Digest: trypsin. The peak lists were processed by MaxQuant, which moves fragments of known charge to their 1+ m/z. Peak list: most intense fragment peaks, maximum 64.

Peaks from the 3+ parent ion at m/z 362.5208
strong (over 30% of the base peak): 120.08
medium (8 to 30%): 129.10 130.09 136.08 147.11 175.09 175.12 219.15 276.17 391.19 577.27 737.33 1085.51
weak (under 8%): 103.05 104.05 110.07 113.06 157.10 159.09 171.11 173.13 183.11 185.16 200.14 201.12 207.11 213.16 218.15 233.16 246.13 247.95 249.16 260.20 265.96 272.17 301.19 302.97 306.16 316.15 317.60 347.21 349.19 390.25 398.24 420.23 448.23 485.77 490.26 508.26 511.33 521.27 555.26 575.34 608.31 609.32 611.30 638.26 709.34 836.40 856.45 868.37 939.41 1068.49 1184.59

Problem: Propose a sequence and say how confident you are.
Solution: KAFMSTC[Carbamidomethyl]LK
Confidence: 0.99

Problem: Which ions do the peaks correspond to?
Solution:
* 147.11 = y1
* 260.20 = y2
* 420.23 = y3
* 521.27 = y4
* 608.31 = y5
* 200.14 = b2
* 347.21 = b3
* 129.10 = y1-H2O
* 130.09 = y1-NH3
* 183.11 = b2-NH3
* 104.05 = imm. M
* 120.08 = imm. F

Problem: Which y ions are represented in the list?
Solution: y1, y2, y3, y4 and y5.

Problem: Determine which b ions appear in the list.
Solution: b2 and b3.

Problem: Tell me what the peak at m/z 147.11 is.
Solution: The peak at m/z 147.11 is the ion y1, which here means the last residue (K), charge 1+.